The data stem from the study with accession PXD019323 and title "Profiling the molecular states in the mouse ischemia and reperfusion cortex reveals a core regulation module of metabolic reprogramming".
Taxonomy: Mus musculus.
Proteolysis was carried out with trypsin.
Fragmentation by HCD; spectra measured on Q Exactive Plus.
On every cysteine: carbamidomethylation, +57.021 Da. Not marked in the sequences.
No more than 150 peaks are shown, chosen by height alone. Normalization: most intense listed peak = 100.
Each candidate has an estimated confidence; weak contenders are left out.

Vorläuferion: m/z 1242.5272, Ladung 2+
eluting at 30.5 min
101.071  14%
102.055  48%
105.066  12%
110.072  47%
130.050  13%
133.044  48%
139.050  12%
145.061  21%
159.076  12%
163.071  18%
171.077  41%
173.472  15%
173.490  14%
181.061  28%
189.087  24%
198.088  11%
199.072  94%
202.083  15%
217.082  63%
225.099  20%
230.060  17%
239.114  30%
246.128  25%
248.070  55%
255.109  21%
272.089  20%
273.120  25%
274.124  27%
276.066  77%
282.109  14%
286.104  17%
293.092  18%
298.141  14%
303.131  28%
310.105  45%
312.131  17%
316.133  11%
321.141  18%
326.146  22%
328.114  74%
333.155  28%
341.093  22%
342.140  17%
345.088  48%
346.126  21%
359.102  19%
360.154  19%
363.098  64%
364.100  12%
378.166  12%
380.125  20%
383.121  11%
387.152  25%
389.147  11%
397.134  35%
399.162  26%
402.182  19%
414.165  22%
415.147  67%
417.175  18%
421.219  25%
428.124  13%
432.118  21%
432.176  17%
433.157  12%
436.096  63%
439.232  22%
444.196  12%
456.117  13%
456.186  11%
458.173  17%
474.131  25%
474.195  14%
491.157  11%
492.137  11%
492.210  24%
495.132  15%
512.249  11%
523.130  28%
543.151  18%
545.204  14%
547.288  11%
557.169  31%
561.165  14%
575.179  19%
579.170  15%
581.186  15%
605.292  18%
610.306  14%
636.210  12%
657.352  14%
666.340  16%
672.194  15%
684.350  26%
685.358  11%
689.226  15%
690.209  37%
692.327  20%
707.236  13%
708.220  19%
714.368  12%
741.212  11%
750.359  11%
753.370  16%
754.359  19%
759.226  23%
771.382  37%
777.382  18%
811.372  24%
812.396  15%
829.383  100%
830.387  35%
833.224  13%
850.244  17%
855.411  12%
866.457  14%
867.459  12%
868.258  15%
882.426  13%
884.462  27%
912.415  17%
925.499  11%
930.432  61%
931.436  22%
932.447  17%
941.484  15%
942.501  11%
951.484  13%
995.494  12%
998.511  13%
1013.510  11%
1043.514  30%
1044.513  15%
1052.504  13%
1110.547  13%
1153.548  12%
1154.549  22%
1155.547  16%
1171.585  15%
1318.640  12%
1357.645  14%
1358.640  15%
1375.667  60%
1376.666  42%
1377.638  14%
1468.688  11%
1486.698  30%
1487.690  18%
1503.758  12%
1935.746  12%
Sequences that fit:
- ESESCDCLQGFQLTHSLGGGTGSG (99%)
Modifications: only the fixed ones
Chemical formula: C99H154N30O41S2
Calculated monoisotopic mass: 2483.0329 Da
Mass error: +2.8 ppm
Matched intensity: 59%
Cleavages seen: 17 of 23
Neutral mass: 2483.040 Da
Termini: one end was not made by the enzyme
Ions assigned: 163.07 -> y2, 321.14 -> y4, 378.17 -> y5, 492.21 -> y7, 605.29 -> y8, 692.33 -> y9, 829.38 -> y10, 930.43 -> y11, 1043.51 -> y12, 1171.59 -> y13, 1318.64 -> y14, 1375.67 -> y15, 217.08 -> b2, 346.13 -> b3, 433.16 -> b4, 708.22 -> b6, 868.26 -> b7, 145.06 -> y2-H2O, 202.08 -> y3-H2O, 303.13 -> y4-H2O, 360.15 -> y5-H2O, 417.18 -> y6-H2O, 474.20 -> y7-H2O, 811.37 -> y10-H2O, 912.42 -> y11-H2O, 1154.55 -> y13-NH3, 1357.65 -> y15-H2O, 1358.64 -> y15-NH3, 1486.70 -> y16-NH3, 199.07 -> b2-H2O, 328.11 -> b3-H2O, 415.15 -> b4-H2O, 575.18 -> b5-H2O, 690.21 -> b6-H2O, 850.24 -> b7-H2O, 102.06 -> a1, 189.09 -> a2, 159.08 -> internal-GT, 225.10 -> internal-HS, 230.06 -> internal-SC-H2O, 239.11 -> internal-TH, 246.13 -> internal-CL-CO, 248.07 -> internal-SC, 273.12 -> internal-GGGT, 274.12 -> internal-CL, 276.07 -> internal-CD, 326.15 -> internal-THS, 333.16 -> internal-QGF, 345.09 -> internal-SCD-H2O, 363.10 -> internal-SCD, 402.18 -> internal-CLQ, 436.10 -> internal-CDC, 439.23 -> internal-LTHS, 523.13 -> internal-SCDC, 101.07 -> imm(Q), 110.07 -> imm(H), 133.04 -> imm(C(cam)), 364.10 -> internal-SCD M+1, 830.39 -> y10 M+1, 931.44 -> y11 M+1, 932.45 -> y11 M+2, 1044.51 -> y12 M+1, 1155.55 -> y13-NH3 M+1, 1376.67 -> y15 M+1, 1487.69 -> y16-NH3 M+1